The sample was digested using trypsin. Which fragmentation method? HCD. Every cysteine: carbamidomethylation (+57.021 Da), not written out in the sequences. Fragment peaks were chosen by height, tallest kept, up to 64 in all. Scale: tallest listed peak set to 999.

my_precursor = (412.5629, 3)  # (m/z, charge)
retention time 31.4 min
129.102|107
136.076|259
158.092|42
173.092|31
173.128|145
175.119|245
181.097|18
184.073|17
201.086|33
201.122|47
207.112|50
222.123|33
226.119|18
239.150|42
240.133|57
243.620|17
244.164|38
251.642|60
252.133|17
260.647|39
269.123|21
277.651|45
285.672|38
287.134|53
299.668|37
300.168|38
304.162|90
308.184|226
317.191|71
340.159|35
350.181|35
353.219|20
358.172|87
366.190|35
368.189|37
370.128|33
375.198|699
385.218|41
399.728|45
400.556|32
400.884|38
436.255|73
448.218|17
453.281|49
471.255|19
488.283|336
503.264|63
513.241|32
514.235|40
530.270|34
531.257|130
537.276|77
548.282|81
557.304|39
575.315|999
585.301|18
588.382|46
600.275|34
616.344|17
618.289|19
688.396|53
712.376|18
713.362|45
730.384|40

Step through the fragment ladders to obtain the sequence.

The precursor ion at m/z 412.5629 carries charge 3+, so its neutral mass is 1234.667 Da.

The y series is read from the C-terminus and starts from water plus a proton (19.018):
y1 175.119: +156.101 = R
y2 304.162: +129.043 = E
y3 375.198: +71.036 = A
y4 488.283: +113.085 = L/I
y5 575.315: +87.032 = S
y6 688.396: +113.081 = L/I
Subtracting the last y ion from MH+: 547.28 = an unassigned stretch

b ladder (N-terminus first), start = proton (1.007):
b? 385.218: +384.211 = an unassigned stretch
b? 548.282: +163.064 = Y

Combined: <gap 384.211>YLSLAER. These steps give only the mass of each gap. Each L may be isoleucine.

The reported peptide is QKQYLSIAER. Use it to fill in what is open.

384.211 Da is QKQ, whose residues add up to 384.212.
Calculated mass 1234.667 Da; observed 1234.667 Da.

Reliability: 99%
Ions assigned:
mz,ion
136.08,imm(Y)
158.09,y1-NH3
173.09,int. AE-CO
173.13,int. LS-CO
175.12,y1
201.09,int. AE
201.12,int. LS
239.15,b2-H2O
240.13,b2-NH3
287.13,y2-NH3
304.16,y2
358.17,y3-NH3
366.19,b6-NH3^2
368.19,b3-NH3
375.20,y3
385.22,b3
471.26,y4-NH3
488.28,y4
530.27,b4-H2O
531.26,b4-NH3
548.28,b4
557.30,y5-H2O
575.32,y5
688.40,y6
730.38,b6-H2O